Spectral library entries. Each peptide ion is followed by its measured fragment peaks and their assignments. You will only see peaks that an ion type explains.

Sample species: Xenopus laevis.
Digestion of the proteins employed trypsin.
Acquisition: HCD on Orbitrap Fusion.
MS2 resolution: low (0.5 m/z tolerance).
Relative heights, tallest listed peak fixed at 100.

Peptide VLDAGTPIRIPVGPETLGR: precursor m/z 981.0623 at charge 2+
175.1 7 y1
185.2 5 a2
213.2 3 b2
215.1 3 y2-17
300.2 3 a3
446.2 7 y4
447.1 3 y4 M+1
529.2 2 a6
539.4 2 b6-18
672.4 2 y6
729.4 3 y7
781.9 4 y15^2
817.7 100 y16^2
972.2 17 parent-18^2
1036.7 2 b10
1038.5 6 y10
1177.6 3 y11-17
1232.7 4 b12
1233.8 2 b12 M+1
1387.8 7 y13-17
1388.7 7 y13-17 M+1
1515.8 3 b15
Probability: 99%

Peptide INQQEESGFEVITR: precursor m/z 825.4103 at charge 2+
175.1 76 y1
228.1 57 b2
276.2 58 y2
356.2 77 b3
389.3 46 y3
484.2 23 b4
488.3 37 y4
617.3 42 y5
821.4 52 y7
908.4 84 y8
1019.4 35 y9-18
1037.4 94 y9
1038.5 75 y9 M+1
1166.5 100 y10
1167.5 85 y10 M+1
1277.6 20 y11-17
1294.7 50 y11
1295.5 50 y11 M+1
1405.6 20 y12-17
1422.6 17 y12
Probability: 99%

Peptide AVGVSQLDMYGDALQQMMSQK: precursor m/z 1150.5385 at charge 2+
129.1 56 y1-18
136.1 23 imm(Y)
143.1 25 a2
147.1 16 y1
171.1 51 b2
228.1 55 b3
258.1 23 y2-17
299.2 49 a4
327.1 33 b4
362.2 51 y3
493.2 21 y4
514.3 21 a6
542.2 16 b6
624.2 32 y5
655.3 39 b7
656.4 21 b7 M+1
752.2 29 y6
753.3 33 b8-17
880.3 35 y7
993.4 31 y8
1064.5 41 y9
1065.4 24 y9 M+1
1236.5 100 y11
1237.7 74 y11 M+1
1399.6 53 y12
1400.6 34 y12 M+1
1530.7 18 y13 or b15-18
1531.6 24 b15-17
1532.7 10 b15-17 M+1
1645.6 50 y14
1646.6 46 y14 M+1
1758.7 9 y15
Probability: 99%

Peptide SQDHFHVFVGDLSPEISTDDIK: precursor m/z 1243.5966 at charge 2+
129.1 43 y1-18
260.1 50 y2
358.3 11 y3-17
375.2 53 y3
440.1 18 a4
468.1 38 b4
587.2 18 a5
615.3 70 b5
678.3 68 y6
679.5 22 y6 M+1
752.3 80 b6
753.2 48 b6 M+1
791.5 61 y7
823.4 36 a7
848.5 24 b15^2
851.4 89 b7
970.5 26 a8
998.5 57 b8
1017.4 100 y9
1018.4 41 y9 M+1
1097.5 76 b9
1217.6 55 y11
1218.4 52 y11 M+1
1234.8 68 parent-18^2
1269.6 57 b11
1389.7 22 y13
1451.7 57 b13-18
1469.6 43 b13
1470.7 40 b13 M+1
1635.7 40 y15
1636.8 37 y15 M+1
1734.8 20 y16
Probability: 99%

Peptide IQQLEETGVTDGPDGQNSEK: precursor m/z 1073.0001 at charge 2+
129.0 14 y1-18
130.1 17 y1-17
214.2 15 a2
225.1 30 b2-17
242.2 65 b2
370.1 94 b3
371.3 26 b3 M+1
455.3 18 a4
477.3 23 y4
483.3 49 b4
662.2 42 y6
741.3 18 b6
857.3 11 y8-17
874.5 23 y8
931.4 91 y9
932.4 23 y9 M+1
1046.4 32 y10
1147.4 80 y11
1148.5 57 y11 M+1
1303.6 100 y13
1304.5 25 y13 M+1
1404.6 38 y14
1405.4 13 y14 M+1
1533.6 38 y15
1534.7 31 y15 M+1
1644.6 13 y16-18
Probability: 99%

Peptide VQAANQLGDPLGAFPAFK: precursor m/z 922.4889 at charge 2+
129.1 57 y1-18
200.2 23 a2
228.1 54 b2
299.1 42 b3
353.1 21 b4-17
462.2 100 y4
463.2 24 y4 M+1
484.1 24 b5
595.3 21 b6-17
609.2 27 y5
737.4 26 y7
765.2 48 b8-17
947.5 86 y9
948.4 45 y9 M+1
1119.5 60 y11
1120.6 48 y11 M+1
1232.6 32 y12
1545.8 6 y15
1616.8 10 y16
1617.8 8 y16 M+1
Probability: 99%